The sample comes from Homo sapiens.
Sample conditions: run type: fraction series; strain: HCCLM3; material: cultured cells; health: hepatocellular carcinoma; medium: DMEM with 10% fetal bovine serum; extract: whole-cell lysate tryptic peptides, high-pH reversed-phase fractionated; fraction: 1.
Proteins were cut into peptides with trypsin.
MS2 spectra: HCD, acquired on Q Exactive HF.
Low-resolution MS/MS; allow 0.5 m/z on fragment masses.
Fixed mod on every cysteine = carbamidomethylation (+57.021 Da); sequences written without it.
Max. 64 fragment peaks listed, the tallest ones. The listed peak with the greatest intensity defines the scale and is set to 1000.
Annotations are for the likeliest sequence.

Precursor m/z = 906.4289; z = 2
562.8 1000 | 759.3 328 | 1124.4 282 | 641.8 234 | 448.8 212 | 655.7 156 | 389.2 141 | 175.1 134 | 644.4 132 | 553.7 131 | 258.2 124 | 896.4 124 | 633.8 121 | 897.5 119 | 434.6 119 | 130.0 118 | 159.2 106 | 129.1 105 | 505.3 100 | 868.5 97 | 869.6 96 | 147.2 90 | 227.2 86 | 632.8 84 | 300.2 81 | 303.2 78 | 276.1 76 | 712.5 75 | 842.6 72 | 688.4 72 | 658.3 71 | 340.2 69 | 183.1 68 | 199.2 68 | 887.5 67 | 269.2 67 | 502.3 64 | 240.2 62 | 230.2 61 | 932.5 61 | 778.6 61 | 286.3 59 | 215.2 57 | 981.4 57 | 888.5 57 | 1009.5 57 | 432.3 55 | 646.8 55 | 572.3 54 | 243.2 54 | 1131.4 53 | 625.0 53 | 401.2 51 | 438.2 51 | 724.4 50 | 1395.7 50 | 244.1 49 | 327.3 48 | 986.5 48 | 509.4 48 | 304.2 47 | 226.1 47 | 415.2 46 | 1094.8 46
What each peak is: 147.2 [y1], 276.1 [y2], 389.2 [y3], 502.3 [y4], 688.4 [y5], 286.3 [b2], 401.2 [b3], 644.4 [b5], 759.3 [b6], 896.4 [b7], 448.8 [b7++], 1009.5 [b8], 505.3 [b8++], 1124.4 [b9], 562.8 [b9++], 655.7 [b10++], 129.1 [y1-H2O], 130.0 [y1-NH3], 269.2 [b2-NH3], 1395.7 [a11], 258.2 [a2 or y2-H2O], 159.2 [immonium W]
Best match: ERDQDDHIDWLLEK (0.98)
Modified residues: none
Chemical formula: C78H118N22O28
Monoisotopic mass: 1810.8486 Da
Mass error: -2.9 ppm
Share of listed intensity explained: 53%
Bond coverage: 11 of 13
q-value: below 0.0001